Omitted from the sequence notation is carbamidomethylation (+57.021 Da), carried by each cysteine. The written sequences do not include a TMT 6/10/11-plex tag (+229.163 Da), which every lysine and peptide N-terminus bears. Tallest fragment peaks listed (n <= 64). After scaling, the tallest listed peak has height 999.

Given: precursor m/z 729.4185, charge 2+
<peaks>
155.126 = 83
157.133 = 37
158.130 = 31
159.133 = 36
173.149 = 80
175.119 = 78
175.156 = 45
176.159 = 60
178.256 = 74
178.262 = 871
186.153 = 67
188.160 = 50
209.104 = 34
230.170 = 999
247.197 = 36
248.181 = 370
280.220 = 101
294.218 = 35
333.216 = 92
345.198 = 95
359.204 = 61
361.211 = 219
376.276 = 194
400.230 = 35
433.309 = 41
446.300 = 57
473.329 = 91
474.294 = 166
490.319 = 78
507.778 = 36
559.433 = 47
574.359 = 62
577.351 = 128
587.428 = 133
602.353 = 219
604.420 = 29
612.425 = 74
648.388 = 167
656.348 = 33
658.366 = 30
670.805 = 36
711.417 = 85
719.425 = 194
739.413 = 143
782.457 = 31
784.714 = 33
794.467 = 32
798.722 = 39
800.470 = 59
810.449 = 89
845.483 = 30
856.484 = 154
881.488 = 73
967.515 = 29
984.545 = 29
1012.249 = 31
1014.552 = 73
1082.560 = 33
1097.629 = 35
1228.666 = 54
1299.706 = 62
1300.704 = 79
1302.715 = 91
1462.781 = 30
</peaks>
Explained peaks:
376.28 → y1
490.32 → y2
577.35 → y3
648.39 → y4
719.43 → y5
856.48 → y6
984.55 → y7
1097.63 → y8
361.21 → b1
474.29 → b2
602.35 → b3
739.41 → b4
810.45 → b5
881.49 → b6
1082.56 → b8
967.52 → y7-NH3
333.22 → a1
446.30 → a2
574.36 → a3
711.42 → a4
782.46 → a5
230.17 → intact tag
Proposed peptides:
1. MLQHAASNK | 99%
Mods: only the fixed ones
Bonds covered: 8 of 8
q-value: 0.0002
Order not shown by the fragments: none

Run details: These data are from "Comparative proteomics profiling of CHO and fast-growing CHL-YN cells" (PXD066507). Species sampled: Cricetulus griseus. RIPA lysis, DTT/iodoacetamide, SP3 cleanup, on-bead trypsin digestion, TMT10plex labelling, pooling, basic reversed-phase fractionation into 24 fractions; nanoLC C18 90 min gradient, Orbitrap Fusion Lumos, data-dependent top-15 HCD MS2. Conditions of this sample: tmt channels: CHO-K1-IgG cells, CHL-YN-IgG cells, lung tissue (triplicates); fraction: 12. Enzymatic digestion was performed using trypsin. Measured on Orbitrap Fusion Lumos (HCD).